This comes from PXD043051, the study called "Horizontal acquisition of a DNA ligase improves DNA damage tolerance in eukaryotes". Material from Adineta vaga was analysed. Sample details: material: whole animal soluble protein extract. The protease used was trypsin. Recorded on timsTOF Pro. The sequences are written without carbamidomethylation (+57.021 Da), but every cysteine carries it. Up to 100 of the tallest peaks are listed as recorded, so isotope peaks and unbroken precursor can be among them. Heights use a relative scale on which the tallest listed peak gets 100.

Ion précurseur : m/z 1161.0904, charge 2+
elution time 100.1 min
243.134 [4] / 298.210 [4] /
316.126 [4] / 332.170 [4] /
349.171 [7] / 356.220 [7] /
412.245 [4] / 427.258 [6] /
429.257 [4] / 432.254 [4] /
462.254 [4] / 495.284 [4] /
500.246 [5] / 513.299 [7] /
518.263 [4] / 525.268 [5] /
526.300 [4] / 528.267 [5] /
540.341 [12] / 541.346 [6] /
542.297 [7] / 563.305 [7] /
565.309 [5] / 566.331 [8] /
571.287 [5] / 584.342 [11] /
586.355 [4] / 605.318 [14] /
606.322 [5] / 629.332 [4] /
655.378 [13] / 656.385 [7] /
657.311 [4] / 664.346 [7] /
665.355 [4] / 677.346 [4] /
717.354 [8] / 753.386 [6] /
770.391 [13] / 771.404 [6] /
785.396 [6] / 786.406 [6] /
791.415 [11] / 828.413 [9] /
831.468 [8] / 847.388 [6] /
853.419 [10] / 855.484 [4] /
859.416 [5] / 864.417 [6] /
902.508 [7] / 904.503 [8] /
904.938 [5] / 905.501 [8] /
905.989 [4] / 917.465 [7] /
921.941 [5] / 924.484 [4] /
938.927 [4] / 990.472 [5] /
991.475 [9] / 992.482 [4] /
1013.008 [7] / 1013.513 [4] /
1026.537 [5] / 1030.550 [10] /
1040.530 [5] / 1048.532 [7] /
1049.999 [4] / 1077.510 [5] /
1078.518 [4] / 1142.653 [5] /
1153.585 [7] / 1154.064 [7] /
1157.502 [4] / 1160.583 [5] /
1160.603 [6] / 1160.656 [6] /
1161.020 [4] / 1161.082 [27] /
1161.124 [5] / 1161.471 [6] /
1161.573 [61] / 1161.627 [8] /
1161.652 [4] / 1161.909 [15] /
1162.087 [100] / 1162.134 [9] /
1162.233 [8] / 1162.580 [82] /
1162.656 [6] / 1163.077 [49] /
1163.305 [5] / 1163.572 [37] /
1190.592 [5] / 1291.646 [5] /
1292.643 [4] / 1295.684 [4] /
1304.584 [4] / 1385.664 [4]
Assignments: nothing assigned
First choice: not identified